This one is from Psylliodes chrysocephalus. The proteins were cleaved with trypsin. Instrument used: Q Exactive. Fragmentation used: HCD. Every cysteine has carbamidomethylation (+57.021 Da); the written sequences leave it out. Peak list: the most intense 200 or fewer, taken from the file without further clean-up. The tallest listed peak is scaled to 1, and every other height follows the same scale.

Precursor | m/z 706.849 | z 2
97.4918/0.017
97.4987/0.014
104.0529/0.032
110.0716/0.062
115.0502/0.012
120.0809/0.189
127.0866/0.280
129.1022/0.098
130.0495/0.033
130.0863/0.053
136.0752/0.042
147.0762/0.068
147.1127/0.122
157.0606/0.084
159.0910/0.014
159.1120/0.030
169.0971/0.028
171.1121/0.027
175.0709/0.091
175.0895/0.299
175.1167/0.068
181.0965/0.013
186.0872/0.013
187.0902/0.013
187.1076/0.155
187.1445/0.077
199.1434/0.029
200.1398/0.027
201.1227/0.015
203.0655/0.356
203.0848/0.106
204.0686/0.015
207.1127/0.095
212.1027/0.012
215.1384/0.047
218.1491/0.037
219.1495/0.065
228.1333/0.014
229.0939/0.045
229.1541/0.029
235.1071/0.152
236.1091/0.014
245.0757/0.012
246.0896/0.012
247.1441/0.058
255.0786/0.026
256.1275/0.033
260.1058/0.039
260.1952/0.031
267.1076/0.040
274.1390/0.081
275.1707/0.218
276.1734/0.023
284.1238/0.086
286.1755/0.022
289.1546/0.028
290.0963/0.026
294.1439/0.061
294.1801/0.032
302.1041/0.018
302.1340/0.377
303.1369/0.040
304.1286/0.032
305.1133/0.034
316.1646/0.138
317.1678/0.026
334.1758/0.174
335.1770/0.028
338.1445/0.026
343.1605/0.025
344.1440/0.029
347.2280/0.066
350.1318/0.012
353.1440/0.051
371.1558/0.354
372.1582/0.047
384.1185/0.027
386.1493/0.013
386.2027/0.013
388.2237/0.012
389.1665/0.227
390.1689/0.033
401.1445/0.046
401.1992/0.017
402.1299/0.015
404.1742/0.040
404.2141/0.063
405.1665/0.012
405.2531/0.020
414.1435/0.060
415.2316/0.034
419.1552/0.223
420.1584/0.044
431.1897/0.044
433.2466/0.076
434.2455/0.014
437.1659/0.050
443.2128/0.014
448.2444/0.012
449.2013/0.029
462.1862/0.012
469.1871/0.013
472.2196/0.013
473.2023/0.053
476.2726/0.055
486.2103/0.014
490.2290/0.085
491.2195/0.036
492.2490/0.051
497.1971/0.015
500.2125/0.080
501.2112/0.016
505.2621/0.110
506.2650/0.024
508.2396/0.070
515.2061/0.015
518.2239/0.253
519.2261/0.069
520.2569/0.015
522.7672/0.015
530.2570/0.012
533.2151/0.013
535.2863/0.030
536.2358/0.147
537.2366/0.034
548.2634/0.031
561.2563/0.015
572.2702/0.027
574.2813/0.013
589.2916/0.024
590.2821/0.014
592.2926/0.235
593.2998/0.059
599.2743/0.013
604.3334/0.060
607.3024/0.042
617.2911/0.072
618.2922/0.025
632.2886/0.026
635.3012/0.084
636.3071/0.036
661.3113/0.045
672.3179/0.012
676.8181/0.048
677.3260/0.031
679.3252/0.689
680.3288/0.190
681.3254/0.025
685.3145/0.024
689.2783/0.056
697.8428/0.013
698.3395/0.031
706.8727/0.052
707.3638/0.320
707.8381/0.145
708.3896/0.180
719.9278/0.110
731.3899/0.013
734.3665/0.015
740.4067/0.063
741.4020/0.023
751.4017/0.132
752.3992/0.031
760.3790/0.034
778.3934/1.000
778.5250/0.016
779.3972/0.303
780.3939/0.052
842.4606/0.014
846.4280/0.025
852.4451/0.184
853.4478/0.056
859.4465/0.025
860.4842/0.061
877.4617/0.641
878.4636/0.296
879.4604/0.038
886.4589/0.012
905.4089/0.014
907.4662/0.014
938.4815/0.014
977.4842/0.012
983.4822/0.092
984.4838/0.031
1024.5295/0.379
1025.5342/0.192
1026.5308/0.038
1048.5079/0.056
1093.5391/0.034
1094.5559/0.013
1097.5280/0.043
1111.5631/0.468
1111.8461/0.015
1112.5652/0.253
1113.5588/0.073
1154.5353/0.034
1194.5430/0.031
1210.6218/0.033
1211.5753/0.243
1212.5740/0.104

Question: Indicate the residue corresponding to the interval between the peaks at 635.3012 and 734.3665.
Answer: The distance between the peaks is 99.0653, which fits the residue mass of valine (V), 99.0684.

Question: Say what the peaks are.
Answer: y1 147.1127; y2 218.1491; y3 275.1707; y4 404.2141; y5 505.2621; y6 592.2926; y7 679.3252; y8 778.3934; y9 877.4617; y10 1024.5295; y11 1111.5631; y12 1210.6218; b2 203.0655; b3 302.1340; b4 389.1665; b5 536.2358; b6 635.3012; b7 734.3665; y1-H2O 129.1022; y1-NH3 130.0863; y2-H2O 200.1398; y2-NH3 201.1227; y4-H2O 386.2027; y6-H2O 574.2813; y7-H2O 661.3113; y8-H2O 760.3790; y9-H2O 859.4465; b3-H2O 284.1238; b4-H2O 371.1558; b5-H2O 518.2239; b6-H2O 617.2911; a2 175.0709; a3 274.1390; a5 508.2396; precursor-H2O^2+ 697.8428; precursor-NH3^2+ 698.3395; internal VS-CO 159.1120; internal VS-H2O 169.0971; internal VS 187.1076; internal VV 199.1434; internal SF-CO 207.1127; internal FV-CO 219.1495; internal SF 235.1071; internal FV 247.1441; internal VVS 286.1755; internal VSF-H2O 316.1646; internal VSF 334.1758; internal VSFV 433.2466; internal DVSF 449.2013; immonium F 120.0809; b2 isotope 204.0686; internal SF isotope 236.1091; y3 isotope 276.1734; b3 isotope 303.1369; internal VSF-H2O isotope 317.1678; internal VSF isotope 335.1770; b4-H2O isotope 372.1582; b4 isotope 390.1689; internal VSFV isotope 434.2455; y5 isotope 506.2650; b5-H2O isotope 519.2261; b5 isotope 537.2366; y6 isotope 593.2998; b6-H2O isotope 618.2922; b6 isotope 636.3071; y7 isotope 680.3288; y8 isotope 779.3972; y8 2nd isotope 780.3939; y9 isotope 878.4636; y9 2nd isotope 879.4604; y10 isotope 1025.5342; y10 2nd isotope 1026.5308; y11 isotope 1112.5652; y11 2nd isotope 1113.5588

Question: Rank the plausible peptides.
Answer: SDVSFVVSSTEGAK, probability 99%

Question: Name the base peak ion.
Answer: The ion observed at m/z 778.3934 is y8. It represents the last 8 residues (VSSTEGAK), charge 1+.

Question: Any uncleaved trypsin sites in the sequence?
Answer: No missed cleavages.

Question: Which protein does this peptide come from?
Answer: Inter-alpha-trypsin inhibitor heavy chain H4-like (PSYICH_LOCUS13579, A0A9P0D302), residues 19 to 32.